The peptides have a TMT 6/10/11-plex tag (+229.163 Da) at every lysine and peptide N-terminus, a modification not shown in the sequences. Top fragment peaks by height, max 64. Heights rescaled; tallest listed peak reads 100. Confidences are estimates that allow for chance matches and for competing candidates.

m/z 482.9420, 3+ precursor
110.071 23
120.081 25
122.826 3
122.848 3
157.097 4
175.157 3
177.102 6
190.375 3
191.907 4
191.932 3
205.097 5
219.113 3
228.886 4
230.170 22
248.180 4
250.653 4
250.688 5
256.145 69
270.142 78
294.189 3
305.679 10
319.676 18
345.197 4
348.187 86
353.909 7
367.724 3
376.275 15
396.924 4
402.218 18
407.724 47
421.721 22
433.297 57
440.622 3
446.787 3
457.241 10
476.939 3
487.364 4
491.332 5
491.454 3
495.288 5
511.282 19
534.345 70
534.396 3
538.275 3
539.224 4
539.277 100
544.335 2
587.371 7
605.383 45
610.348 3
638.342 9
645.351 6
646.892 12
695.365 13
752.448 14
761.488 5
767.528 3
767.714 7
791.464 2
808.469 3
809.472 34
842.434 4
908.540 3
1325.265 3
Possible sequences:
1) N[Deamidated]GHVGFATGK	0.99
Mods: deamidation on N1; Elemental formula: C59[13C]8H105N15[15N]2O18; Calculated monoisotopic mass: 1445.8033 Da; Precursor error: +0.6 ppm; Bonds covered: 9 of 9; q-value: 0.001; Organism: Lacticaseibacillus rhamnosus; Neutral mass: 1445.804 Da; Stretches of unproven order: none
Identified fragments: y1+ = 376.275, y2+ = 433.297, y3+ = 534.345, y4+ = 605.383, y5+ = 752.448, y6+ = 809.472, y7+ = 908.540, b1+ = 345.197, b2+ = 402.218, b3+ = 539.277, b3++ = 270.142, b4+ = 638.342, b4++ = 319.676, b5+ = 695.365, b5++ = 348.187, b6+ = 842.434, b6++ = 421.721, b7++ = 457.241, y4-H2O+ = 587.371, y4-H2O++ = 294.189, y5-H2O++ = 367.724, y6-H2O+ = 791.464, a3+ = 511.282, a4+ = 610.348, precursor-H2O+++ = 476.939, internal VG = 157.097, internal GF-CO = 177.102, internal GF = 205.097, internal FA = 219.113, Imm-H = 110.071, Imm-F = 120.081, intact tag = 230.170

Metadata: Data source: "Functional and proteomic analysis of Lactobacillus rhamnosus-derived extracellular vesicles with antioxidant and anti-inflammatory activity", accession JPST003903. Taxon: Lacticaseibacillus rhamnosus. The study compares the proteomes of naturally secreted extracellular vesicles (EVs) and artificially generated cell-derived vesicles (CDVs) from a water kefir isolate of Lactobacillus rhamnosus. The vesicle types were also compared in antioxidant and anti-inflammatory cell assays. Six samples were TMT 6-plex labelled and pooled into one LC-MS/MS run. Sample conditions: strain: BS-Pro-8 (KCTC 15876BP); material: bacterial vesicles (extracellular vesicles and cell-derived vesicles, pooled); method: TMT 6-plex, nano-LC C18, Orbitrap Exploris 480; tmt channels: extracellular vesicles and cell-derived vesicles. Digestion enzyme: trypsin. Acquired with HCD fragmentation.